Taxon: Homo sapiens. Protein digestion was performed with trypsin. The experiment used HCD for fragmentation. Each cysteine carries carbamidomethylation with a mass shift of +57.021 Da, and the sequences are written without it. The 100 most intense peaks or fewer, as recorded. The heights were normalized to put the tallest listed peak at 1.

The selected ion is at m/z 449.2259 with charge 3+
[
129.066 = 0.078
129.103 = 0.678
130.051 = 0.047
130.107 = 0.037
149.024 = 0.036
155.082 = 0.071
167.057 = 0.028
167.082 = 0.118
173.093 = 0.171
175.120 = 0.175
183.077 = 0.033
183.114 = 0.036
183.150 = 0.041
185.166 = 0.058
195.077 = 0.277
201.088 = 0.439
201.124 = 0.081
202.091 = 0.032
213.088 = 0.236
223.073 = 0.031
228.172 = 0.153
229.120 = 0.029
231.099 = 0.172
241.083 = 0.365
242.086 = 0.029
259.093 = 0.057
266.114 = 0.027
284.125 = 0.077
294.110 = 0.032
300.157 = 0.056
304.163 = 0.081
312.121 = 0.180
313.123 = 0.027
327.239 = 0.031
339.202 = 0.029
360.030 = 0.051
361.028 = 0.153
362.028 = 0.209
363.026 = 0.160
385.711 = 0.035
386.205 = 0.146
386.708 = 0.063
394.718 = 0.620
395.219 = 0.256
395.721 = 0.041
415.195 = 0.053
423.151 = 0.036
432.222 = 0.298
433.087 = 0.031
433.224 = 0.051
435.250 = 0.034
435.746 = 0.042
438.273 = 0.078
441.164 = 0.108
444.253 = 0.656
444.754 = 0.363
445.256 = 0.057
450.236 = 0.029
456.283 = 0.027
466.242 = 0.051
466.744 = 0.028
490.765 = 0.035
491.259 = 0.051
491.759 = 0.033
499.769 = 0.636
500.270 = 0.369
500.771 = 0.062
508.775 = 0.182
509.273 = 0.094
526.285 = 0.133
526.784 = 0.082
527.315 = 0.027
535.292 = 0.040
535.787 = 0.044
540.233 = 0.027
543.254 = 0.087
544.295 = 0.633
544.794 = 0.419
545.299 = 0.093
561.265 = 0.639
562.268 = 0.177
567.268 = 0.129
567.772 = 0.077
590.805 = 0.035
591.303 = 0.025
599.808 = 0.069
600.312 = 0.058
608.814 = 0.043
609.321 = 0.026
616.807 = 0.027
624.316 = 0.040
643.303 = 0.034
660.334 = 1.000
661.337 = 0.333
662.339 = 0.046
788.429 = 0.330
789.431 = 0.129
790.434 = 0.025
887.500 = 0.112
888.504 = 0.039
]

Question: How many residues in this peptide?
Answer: It has 11 residues.

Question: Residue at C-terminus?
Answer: That is arginine (R).

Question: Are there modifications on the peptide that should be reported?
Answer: None.

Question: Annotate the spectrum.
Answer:
y1	175.120
y2	304.163
y3	432.222
y4	561.265
y5	660.334
y6	788.429
y6++	394.718
y7	887.500
y7++	444.253
y8++	508.775
y9++	544.295
y10++	608.814
b2	259.093
y3-NH3	415.195
y4-H2O	543.254
y5-NH3	643.303
y6-H2O++	385.711
y6-NH3++	386.205
y7-H2O++	435.250
y8-H2O++	499.769
y9-H2O++	535.292
y10-H2O++	599.808
b2-H2O	241.083
b3-H2O	312.121
b4-H2O	441.164
b5-H2O	540.233
a2	231.099
internal-EA-CO	173.093
internal-EA-H2O	183.077
internal-EA	201.088
internal-EV-CO	201.124
internal-VK	228.172
internal-EV	229.120
internal-AEV	300.157
internal-VKV	327.239
internal-EVKV	456.283
internal-EA 13C	202.091
b2-H2O 13C	242.086
b3-H2O 13C	313.123
y6-NH3++ 13C	386.708
y6++ 13C	395.219
y6++ 13C2	395.721
y3 13C	433.224
y7++ 13C	444.754
y7++ 13C2	445.256
y8-H2O++ 13C	500.270
y8-H2O++ 13C2	500.771
y8++ 13C	509.273
y9++ 13C	544.794
y9++ 13C2	545.299
y4 13C	562.268
y10-H2O++ 13C	600.312
y10++ 13C	609.321
y5 13C	661.337
y5 13C2	662.339
y6 13C	789.431
y6 13C2	790.434
y7 13C	888.504

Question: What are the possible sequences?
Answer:
1. EEAEVKVEQER | very strong

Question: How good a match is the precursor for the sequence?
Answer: The theoretical value, m/z 449.2247, yields a relative error of +2.8 ppm.

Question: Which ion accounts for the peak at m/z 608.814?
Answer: Peak at m/z 608.814, assigned y10++: the last 10 residues (EAEVKVEQER), charge 2+.

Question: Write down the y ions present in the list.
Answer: y1, y2, y3, y4, y5, y6, y7, y8, y9 and y10.